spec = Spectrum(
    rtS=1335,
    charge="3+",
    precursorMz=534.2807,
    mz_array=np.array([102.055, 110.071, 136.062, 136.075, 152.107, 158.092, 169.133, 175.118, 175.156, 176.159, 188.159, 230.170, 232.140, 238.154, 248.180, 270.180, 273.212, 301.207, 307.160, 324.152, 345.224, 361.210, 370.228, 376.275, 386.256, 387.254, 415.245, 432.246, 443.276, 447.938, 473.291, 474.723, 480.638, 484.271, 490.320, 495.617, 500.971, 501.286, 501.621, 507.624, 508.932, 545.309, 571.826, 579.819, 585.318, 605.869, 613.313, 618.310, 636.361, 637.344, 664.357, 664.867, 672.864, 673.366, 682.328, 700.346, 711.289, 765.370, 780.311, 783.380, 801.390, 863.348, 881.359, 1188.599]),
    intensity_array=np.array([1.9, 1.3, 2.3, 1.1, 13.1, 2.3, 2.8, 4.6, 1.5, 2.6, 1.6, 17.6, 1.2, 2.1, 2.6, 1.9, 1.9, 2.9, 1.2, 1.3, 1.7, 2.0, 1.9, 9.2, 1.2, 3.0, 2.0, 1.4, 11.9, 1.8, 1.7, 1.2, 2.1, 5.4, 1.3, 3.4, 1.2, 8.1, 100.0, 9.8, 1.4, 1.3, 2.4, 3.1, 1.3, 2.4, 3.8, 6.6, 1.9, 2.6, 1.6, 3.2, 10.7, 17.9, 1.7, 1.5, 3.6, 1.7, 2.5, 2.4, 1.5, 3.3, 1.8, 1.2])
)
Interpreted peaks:
158.092 y1-NH3
175.118 y1
230.170 tag ion
232.140 y2
345.224 y3
361.210 b1
386.256 y5-H3PO4 2+
432.246 b2
443.276 y6-H3PO4 2+
501.621 parent-H3PO4 3+
545.309 b6 2+
571.826 y9-H3PO4 2+
579.819 b7-H3PO4 2+
618.310 b4
636.361 b8-H3PO4 2+
664.867 b9-H3PO4 2+
Likeliest peptide: (tmt)-MAADNK(tmt)S(ph)LGR 0.99
Mods: a TMT 6/10/11-plex tag on the N-terminus, a TMT 6/10/11-plex tag on K6 and phosphorylation on S7
Molecular formula: C58[13C]8H116N17[15N]2O22PS
Calculated mass: 1599.8210 Da
Share of listed intensity explained: 51%
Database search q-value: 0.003
Protein: Chaperone protein DnaK (dnaK, P30721)
Protein positions: 419-428
Residues whose order the peaks leave open: A3-D4, N5-K6

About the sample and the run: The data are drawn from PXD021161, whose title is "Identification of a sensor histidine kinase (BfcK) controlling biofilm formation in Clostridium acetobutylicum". The sample analysed here came from Clostridium acetobutylicum. Cleavage enzyme: trypsin. MS2 spectra: HCD, acquired on Q Exactive.